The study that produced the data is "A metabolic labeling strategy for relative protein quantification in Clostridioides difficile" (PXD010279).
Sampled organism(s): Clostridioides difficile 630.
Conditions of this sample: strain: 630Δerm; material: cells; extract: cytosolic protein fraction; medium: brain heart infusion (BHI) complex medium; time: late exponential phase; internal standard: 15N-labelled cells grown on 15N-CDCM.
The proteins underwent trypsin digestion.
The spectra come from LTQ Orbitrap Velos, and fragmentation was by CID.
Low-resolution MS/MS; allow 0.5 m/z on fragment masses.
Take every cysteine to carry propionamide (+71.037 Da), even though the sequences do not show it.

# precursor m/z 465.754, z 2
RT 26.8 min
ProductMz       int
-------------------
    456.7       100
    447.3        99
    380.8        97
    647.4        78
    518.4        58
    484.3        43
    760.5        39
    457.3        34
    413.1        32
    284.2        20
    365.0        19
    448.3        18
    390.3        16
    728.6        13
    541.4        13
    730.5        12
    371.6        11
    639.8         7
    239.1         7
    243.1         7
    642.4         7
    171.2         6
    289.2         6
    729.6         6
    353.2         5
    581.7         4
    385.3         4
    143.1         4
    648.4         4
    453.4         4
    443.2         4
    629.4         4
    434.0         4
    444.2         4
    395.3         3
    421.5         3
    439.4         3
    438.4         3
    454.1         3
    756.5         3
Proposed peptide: GIIEAGTNR [0.99]
Explained intensity: 77%
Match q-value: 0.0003
From protein: Phosphoglucomutase (pgm, Q186D0)
Location: 51-59
Observed mass: 929.493 Da
Order taken from the database: G1-I2
Fragment ions:
y2	289.2
y3	390.3
y4	447.3
y5	518.4
y6	647.4
y7	760.5
y7(2+)	380.8
b2	171.2
b3	284.2
b5	484.3
b6	541.4
b7	642.4
b8	756.5
y6-H2O	629.4
b4-H2O	395.3
a2	143.1
a4	385.3
precursor-H2O(2+)	456.7
y4 13C	448.3
y6 13C	648.4